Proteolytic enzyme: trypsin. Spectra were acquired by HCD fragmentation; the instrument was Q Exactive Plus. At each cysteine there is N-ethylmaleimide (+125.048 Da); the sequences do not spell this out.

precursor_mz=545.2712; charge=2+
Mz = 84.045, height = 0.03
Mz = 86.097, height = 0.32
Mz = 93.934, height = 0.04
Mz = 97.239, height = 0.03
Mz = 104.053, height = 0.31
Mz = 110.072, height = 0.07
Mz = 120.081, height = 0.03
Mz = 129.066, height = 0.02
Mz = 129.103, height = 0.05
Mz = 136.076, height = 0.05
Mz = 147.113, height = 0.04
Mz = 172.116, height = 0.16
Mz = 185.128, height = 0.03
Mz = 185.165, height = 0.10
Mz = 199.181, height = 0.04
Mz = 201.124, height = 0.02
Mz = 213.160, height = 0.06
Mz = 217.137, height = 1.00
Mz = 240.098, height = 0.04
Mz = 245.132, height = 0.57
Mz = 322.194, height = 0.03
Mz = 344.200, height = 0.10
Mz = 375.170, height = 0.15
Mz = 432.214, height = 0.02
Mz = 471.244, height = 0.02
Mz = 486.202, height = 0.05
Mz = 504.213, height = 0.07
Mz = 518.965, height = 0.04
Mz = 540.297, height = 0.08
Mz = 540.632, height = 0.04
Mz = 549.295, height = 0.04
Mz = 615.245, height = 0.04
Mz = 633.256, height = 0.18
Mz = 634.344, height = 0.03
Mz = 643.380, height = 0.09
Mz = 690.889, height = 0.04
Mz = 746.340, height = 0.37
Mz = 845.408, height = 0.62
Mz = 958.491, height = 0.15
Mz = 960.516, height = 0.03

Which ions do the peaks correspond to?
147.113 = y1 +K, 375.170 = y2 +C, 504.213 = y3 +E, 633.256 = y4 +E, 746.340 = y5 +I, 845.408 = y6 +V, 958.491 = y7 +L, 245.132 = b2 +ML, 344.200 = b3 +V, 129.103 = y1-H2O, 486.202 = y3-H2O, 615.245 = y4-H2O, 217.137 = a2, 185.165 = int. LV-CO, 213.160 = int. LV, 471.244 = int. VIEE, 84.045 = immonium E-H2O, 86.097 = immonium L/I, 104.053 = immonium M

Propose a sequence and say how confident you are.
MLVIEECK - firm